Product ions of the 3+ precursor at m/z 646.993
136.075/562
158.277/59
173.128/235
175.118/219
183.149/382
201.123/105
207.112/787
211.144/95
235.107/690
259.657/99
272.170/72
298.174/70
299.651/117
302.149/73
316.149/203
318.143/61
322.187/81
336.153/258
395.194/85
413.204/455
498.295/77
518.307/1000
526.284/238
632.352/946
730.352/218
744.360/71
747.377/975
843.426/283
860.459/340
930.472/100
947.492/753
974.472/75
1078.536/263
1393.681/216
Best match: AYTPISDLMSLDNPVFR (99%)
Modifications: none; Calculated monoisotopic mass: 1937.9557 Da; Intensity explained: 92%; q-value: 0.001; Species: Nezara viridula; Neutral mass: 1937.957 Da; Order taken from the database: A1-Y2, P4-I5, S6-L8, P14-V15
Fragment ions: 518.31 -> y4 | 747.38 -> y6 | 632.35 -> y5 | 207.11 -> a2 | 947.49 -> y8 | 235.11 -> b2 | 136.08 -> imm. Y | 413.20 -> int. PISD | 183.15 -> int. PI-CO | 860.46 -> y7 | 843.43 -> b8-H2O | 1078.54 -> y9 | 336.15 -> b3 | 526.28 -> int. PISDL | 173.13 -> int. IS-CO | 175.12 -> y1 | 1393.68 -> y12 | 316.15 -> int. ISD | 201.12 -> int. IS | 930.47 -> y8-NH3 | 259.66 -> y4++ | 211.14 -> int. PI | 322.19 -> y2 | 974.47 -> b9-H2O | 298.17 -> int. PIS | 318.14 -> b3-H2O

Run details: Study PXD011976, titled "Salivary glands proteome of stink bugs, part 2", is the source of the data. In terms of species, the sample is from Nezara viridula. Experimental condition: material: salivary glands; sex and stage: mature female; extract: soluble protein extract, trypsin digest. The protease used was trypsin. Source instrument: Q Exactive Plus.